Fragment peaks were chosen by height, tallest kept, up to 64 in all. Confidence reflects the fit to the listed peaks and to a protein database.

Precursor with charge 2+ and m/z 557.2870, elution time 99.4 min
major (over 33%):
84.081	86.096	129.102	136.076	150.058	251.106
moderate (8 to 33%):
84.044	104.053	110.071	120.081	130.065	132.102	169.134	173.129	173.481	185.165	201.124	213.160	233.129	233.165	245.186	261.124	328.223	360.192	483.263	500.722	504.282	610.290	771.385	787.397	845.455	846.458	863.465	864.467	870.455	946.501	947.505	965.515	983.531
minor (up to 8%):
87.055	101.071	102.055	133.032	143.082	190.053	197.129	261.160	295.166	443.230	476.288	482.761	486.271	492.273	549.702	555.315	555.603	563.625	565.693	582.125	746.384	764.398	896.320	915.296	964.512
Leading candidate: VLGSFPYVTM, probability 0.99
Modifications: none; From protein: Translocation protein SEC63 homolog (SEC63, Q9UGP8); Protein positions: 438-447; Residues whose order the peaks leave open: V1-L2, G3-F5, P6-Y7
Fragment assignments: y1 +M 150.058, y2 +T 251.106, y5 +PYV 610.290, b2 +VL 213.160, b5 +GSF 504.282, b7 +PY 764.398, b8 +V 863.465, b9 +T 964.512, b5-H2O 486.271, b7-H2O 746.384, b8-H2O 845.455, b9-H2O 946.501, a2 185.165, a5 476.288, int. VT-CO 173.129, int. VT 201.124, int. PY-CO 233.129, int. PY 261.124, int. PYV 360.192, imm L/I 86.096, imm M 104.053, imm F 120.081, imm Y 136.076, b8-H2O 13C 846.458, b9-H2O 13C 947.505

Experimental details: The sample was sourced from Homo sapiens. Sample conditions: run type: fraction series; strain: SK-N-MC expressing HLA-A*02:01; material: cells; health: Ewing sarcoma; treatment: interferon gamma; dose: 100 IU/mL; time: 24 h; extract: HLA class I peptides (bb7.2 immunoprecipitation); fraction: 10. Was there a digestion step? No, the peptides were measured without protease treatment. Instrument: Orbitrap Fusion (fragmentation by HCD).